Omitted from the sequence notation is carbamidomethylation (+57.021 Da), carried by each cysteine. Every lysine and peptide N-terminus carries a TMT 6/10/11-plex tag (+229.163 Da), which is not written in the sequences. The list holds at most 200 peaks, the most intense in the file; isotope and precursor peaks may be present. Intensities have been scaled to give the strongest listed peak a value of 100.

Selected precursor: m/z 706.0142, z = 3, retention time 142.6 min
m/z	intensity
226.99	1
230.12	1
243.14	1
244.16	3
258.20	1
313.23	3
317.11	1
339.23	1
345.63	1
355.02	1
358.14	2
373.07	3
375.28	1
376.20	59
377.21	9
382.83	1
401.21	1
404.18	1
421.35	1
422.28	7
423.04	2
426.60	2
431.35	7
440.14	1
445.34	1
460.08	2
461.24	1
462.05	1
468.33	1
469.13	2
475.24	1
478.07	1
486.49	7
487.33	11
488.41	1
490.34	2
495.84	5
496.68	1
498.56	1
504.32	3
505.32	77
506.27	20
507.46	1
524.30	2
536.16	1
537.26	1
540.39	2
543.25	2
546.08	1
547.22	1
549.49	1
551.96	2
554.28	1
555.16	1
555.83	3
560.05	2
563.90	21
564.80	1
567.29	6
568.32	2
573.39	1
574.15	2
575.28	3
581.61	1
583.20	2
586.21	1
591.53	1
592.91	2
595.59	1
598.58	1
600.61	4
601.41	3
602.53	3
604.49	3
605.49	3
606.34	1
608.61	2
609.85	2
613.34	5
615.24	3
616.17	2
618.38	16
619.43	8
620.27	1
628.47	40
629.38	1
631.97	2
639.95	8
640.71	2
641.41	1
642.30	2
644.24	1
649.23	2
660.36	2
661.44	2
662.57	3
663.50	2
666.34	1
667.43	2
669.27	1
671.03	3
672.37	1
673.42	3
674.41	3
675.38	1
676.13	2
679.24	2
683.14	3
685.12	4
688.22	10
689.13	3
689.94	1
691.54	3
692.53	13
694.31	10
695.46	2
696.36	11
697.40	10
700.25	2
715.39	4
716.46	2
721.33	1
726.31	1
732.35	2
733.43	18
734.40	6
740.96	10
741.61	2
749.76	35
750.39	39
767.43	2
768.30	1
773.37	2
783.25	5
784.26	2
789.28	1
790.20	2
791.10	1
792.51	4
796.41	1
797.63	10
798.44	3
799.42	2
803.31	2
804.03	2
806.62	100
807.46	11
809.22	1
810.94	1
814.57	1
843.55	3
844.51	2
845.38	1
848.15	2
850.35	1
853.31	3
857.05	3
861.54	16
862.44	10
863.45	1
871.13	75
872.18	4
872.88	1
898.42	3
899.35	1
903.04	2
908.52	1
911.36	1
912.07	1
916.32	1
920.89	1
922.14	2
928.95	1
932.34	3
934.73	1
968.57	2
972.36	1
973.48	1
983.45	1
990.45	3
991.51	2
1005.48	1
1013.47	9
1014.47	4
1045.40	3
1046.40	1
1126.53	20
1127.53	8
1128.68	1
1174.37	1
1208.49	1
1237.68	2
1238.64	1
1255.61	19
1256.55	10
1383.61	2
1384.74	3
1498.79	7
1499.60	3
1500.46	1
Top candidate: SSYESDDLEQDLEK, high, 99%
Theoretical neutral mass: 2115.0261 Da; Matched intensity: 63%; Cleavages seen: 11 of 13; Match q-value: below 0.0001; From protein: Angiotensin-converting enzyme (Ace, P47820); Residues: 833-846; Protein's organism: Rattus norvegicus; Precursor neutral mass: 2115.021 Da; Residues the ladder does not order: S1-S2, S5-D6
Peak assignments: 376.20 y1 or a2; 487.33 y2-H2O; 488.41 y2-H2O iso1; 505.32 y2; 506.27 y2 iso1; 563.90 b8++; 567.29 b3; 568.32 b3 iso1; 609.85 y8++; 618.38 y3; 619.43 y3 iso1; 628.47 b9++; 692.53 b10++; 696.36 b4; 715.39 y4-H2O; 733.43 y4; 734.40 y4 iso1; 740.96 b11-H2O++; 749.76 b11++; 797.63 b12-H2O++; 806.62 b12++; 843.55 y5-H2O; 844.51 y5-H2O iso1; 857.05 y12++; 861.54 y5; 862.44 y5 iso1; 871.13 b13++; 898.42 b6; 899.35 b6 iso1; 990.45 y6; 991.51 y6 iso1; 1013.47 b7; 1014.47 b7 iso1; 1126.53 b8; 1127.53 b8 iso1; 1255.61 b9; 1256.55 b9 iso1; 1383.61 b10; 1498.79 b11; 1499.60 b11 iso1

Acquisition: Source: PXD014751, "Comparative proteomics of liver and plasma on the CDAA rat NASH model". The sample was prepared from Rattus norvegicus. Recorded for this sample: strain: Han Wistar (RjHan:WI); time: 12 weeks on diet; diet: CDAA and CSAA animals mixed in one TMT plex. Proteins were proteolysed with trypsin. Note that the data were acquired on Orbitrap Fusion Lumos with CID fragmentation. Fragments were measured at unit resolution, so match them within 0.5 m/z.